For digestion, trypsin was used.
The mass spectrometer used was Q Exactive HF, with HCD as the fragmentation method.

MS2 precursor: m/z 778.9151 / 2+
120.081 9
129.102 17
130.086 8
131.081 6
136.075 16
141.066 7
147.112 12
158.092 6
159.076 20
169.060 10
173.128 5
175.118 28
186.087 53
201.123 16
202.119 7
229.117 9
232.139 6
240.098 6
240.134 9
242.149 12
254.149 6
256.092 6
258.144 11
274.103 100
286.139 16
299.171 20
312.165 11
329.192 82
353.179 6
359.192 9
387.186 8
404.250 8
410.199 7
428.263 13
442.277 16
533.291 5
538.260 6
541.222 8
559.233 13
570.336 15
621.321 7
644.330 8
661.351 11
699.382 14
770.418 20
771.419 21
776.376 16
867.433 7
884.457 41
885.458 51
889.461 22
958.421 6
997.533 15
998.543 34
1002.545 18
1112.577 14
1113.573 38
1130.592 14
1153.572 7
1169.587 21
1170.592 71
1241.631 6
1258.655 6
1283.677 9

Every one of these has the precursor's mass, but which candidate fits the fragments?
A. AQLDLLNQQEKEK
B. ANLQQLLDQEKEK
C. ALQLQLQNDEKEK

B, i.e. ANLQQLLDQEKEK.

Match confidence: very strong, 99%
Fragment assignments:
mz,ion
147.112,y1
404.250,y3
533.291,y4
661.351,y5
776.376,y6
889.461,y7
1002.545,y8
1130.592,y9
1258.655,y10
186.087,b2
299.171,b3
1153.572,b10
129.102,y1-H2O
130.086,y1-NH3
258.144,y2-H2O
1113.573,y9-NH3
1241.631,y10-NH3
621.321,y10-NH3^2
169.060,b2-NH3
410.199,b4-NH3
538.260,b5-NH3
158.092,a2
Likely co-fragmented peptide: TGDLGDINAEQLPGR, 2+, precursor 778.39. Ions: b2 159.076, y1 175.118, y2 232.139, b3 274.103, y3 329.192, b4 387.186, y4 442.277, b6 559.233, y5 570.336, y7 770.418, y8 884.457, y9 997.533, y11 1169.587